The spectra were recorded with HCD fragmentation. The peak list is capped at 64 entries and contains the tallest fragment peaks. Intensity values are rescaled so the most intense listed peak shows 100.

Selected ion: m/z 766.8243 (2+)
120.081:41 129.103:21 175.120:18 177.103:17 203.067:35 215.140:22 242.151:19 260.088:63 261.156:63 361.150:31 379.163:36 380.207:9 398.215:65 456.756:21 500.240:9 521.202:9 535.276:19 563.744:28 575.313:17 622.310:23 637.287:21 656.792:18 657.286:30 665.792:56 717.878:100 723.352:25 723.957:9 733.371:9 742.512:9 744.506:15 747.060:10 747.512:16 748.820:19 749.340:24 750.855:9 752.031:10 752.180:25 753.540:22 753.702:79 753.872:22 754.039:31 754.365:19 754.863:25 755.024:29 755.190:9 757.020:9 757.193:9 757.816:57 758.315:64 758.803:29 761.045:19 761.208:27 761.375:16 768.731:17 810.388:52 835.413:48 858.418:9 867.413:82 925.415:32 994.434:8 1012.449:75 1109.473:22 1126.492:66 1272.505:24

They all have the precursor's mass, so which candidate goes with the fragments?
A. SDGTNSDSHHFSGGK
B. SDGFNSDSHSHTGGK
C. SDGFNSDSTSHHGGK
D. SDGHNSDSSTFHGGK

Choice C (SDGFNSDSTSHHGGK). Looking at matched b and y ions, we get 6 for A, 13 for B, 16 for C and 8 for D.

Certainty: 0.99
Ions assigned: 261.16 (y3), 398.22 (y4), 535.28 (y5), 622.31 (y6), 723.35 (y7), 810.39 (y8), 925.42 (y9), 1012.45 (y10), 1126.49 (y11), 563.74 (y11^2), 637.29 (y12^2), 665.79 (y13^2), 203.07 (b2), 260.09 (b3), 521.20 (b5), 1272.51 (b12), 129.10 (y1-H2O), 380.21 (y4-H2O), 994.43 (y10-H2O), 1109.47 (y11-NH3), 656.79 (y13-H2O^2), 657.29 (y13-NH3^2), 757.82 (parent-H2O^2), 758.32 (parent-NH3^2), 120.08 (immonium F)